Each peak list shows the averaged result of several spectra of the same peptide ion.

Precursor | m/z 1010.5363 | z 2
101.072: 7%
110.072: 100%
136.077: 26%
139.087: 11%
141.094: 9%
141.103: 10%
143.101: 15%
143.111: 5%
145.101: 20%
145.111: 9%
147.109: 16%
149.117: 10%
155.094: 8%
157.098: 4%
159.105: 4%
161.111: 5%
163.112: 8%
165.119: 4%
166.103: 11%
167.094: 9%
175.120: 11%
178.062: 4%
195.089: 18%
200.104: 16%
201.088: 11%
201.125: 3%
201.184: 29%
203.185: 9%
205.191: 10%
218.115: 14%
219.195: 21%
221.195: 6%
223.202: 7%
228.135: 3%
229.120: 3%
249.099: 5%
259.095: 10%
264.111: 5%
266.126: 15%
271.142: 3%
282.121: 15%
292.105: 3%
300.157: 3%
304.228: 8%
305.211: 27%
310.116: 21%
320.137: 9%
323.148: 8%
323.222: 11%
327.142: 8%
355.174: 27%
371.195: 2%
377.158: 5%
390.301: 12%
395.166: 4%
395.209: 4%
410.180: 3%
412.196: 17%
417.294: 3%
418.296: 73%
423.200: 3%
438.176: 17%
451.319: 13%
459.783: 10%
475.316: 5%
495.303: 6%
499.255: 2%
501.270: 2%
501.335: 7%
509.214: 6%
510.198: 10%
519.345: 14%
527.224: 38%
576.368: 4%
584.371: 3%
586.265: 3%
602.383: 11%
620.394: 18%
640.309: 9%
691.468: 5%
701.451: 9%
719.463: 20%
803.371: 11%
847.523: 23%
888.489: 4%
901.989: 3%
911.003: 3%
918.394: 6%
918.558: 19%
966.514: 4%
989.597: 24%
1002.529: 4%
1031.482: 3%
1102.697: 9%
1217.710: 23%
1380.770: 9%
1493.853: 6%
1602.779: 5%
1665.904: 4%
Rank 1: (itraq8)-ITTVQAAIDYIN(deam)GHQA
Assignment confidence: very strong, 99%
Theoretical neutral mass: 2019.0580 Da
Intensity explained: 63%
Labelled peaks: 218.115 -> y2+ +QA, 355.174 -> y3+ +H, 412.196 -> y4+ +G, 527.224 -> y5+ +N(deam), 640.309 -> y6+ +I, 803.371 -> y7+ +Y, 918.394 -> y8+ +D, 1031.482 -> y9+ +I, 1602.779 -> y15+, 418.296 -> b1+ +(itraq8)-I, 519.345 -> b2+ +T, 620.394 -> b3+ +T, 719.463 -> b4+ +V, 847.523 -> b5+ +Q, 918.558 -> b6+ +A, 989.597 -> b7+ +A, 1217.710 -> b9+ +ID, 1380.770 -> b10+ +Y, 1493.853 -> b11+ +I, 1665.904 -> b13+ +N(deam)G, 901.989 -> b14++ +H, 200.104 -> y2-H2O+, 201.088 -> y2-NH3+, 395.166 -> y4-NH3+, 510.198 -> y5-NH3+, 501.335 -> b2-H2O+, 602.383 -> b3-H2O+, 701.451 -> b4-H2O+, 390.301 -> a1+, 691.468 -> a4+, 167.094 -> internal-GH-CO, 195.089 -> internal-GH, 201.125 -> internal-TV, 228.135 -> internal-VQ, 229.120 -> internal-ID, 266.126 -> internal-HQ, 271.142 -> internal-QAA, 300.157 -> internal-AID, 310.116 -> internal-N(deam)GH, 323.148 -> internal-GHQ, 371.195 -> internal-AAID, 423.200 -> internal-IN(deam)GH, 438.176 -> internal-N(deam)GHQ, 101.072 -> imm Q, 110.072 -> imm H, 136.077 -> imm Y, 305.211 -> cleaved tag

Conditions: The sample comes from Escherichia coli. Fragmentation: HCD.